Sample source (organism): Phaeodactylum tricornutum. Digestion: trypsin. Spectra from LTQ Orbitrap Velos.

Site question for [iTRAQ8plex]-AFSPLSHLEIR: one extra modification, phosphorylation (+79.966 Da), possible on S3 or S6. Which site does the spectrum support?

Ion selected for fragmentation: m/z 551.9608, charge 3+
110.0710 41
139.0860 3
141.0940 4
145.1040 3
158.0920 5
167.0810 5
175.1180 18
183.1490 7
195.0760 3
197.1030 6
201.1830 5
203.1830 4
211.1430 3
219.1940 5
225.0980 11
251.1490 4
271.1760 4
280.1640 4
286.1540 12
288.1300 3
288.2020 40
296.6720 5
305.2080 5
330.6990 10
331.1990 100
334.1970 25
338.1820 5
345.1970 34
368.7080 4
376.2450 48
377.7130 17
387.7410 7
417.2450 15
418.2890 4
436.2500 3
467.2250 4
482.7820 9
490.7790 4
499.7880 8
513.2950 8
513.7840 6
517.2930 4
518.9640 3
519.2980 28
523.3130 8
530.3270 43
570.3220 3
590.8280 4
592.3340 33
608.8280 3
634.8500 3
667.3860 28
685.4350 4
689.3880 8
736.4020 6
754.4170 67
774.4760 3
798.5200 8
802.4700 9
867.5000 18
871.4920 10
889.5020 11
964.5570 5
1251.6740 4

The residue carrying it is S3: [iTRAQ8plex]-AFS[Phospho]PLSHLEIR. y6^2 at 377.7130, y6 at 754.4170 and y7 at 867.5000 can be matched with the modification on S3, but not with it on S6.

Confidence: very strong, 99%
Annotation:
110.0710: imm. H
158.0920: y1-NH3
175.1180: y1
183.1490: int PL-CO
197.1030: int SH-CO
211.1430: int PL
225.0980: int SH
251.1490: int HL
271.1760: y2-NH3
288.2020: y2
334.1970: y5^2
338.1820: int LSH
368.7080: y6-H2O^2
376.2450: b1
377.7130: y6^2
417.2450: y3
467.2250: int SHLE
482.7820: y8^2
513.7840: b7-H3PO4^2
517.2930: y9-H3PO4^2
519.2980: prec-H3PO4^3
523.3130: b2
530.3270: y4
570.3220: b8-H3PO4^2
590.8280: y10-H3PO4^2
592.3340: b3-H3PO4
634.8500: b9-H3PO4^2
667.3860: y5
689.3880: b4-H3PO4
736.4020: y6-H2O
754.4170: y6
802.4700: b5-H3PO4
867.5000: y7
889.5020: b6-H3PO4
964.5570: y8